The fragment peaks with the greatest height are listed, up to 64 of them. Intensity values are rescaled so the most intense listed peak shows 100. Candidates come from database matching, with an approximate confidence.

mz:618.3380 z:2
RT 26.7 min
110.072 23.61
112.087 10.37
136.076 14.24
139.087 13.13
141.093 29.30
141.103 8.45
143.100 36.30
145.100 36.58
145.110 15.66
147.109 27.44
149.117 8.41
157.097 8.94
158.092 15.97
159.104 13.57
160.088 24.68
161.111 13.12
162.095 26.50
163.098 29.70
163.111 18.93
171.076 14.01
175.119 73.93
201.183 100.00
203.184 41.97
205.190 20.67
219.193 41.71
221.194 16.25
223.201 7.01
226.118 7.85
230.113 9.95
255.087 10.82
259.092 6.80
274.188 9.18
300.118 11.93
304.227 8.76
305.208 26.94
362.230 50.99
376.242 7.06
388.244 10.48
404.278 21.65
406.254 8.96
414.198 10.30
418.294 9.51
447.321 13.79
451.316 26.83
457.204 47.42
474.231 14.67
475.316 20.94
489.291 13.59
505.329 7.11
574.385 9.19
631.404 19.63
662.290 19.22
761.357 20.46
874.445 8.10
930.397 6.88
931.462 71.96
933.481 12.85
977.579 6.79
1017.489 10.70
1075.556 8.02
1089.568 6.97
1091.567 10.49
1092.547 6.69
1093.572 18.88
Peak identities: 112.087 is immonium R-NH3 | 158.092 is y1-NH3 | 175.119 is y1 | 300.118 is internal P(ox)GQ(deam) | 362.230 is b1 | 447.321 is a2 | 457.204 is y4-NH3 | 474.231 is y4 | 475.316 is b2 | 574.385 is b3 | 631.404 is b4 | 662.290 is y6 | 761.357 is y7 | 874.445 is y8
Proposed peptide: (itraq8)-GIVGMP(ox)GQ(deam)R (99%)
PTMs: an iTRAQ 8-plex tag on the N-terminus, oxidation on P6 and deamidation on Q8
Chemical formula: C45[13C]7H90N15[15N]O16S
Calculated mass: 1234.6647 Da
Precursor error: -2.6 ppm
Bond coverage: 6 of 8
Protein: Collagen alpha-2(V) chain (COL5A2, P05997)
Location: 993-1001
Measured neutral mass: 1234.661 Da
Residues the ladder does not order: P6-Q8

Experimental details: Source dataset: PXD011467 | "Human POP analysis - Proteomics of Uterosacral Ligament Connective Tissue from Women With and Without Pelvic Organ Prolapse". The sample was obtained from Homo sapiens. The sample: material: uterosacral ligament connective tissue. The proteins had been digested by trypsin. Tandem mass spectra were obtained on Q Exactive.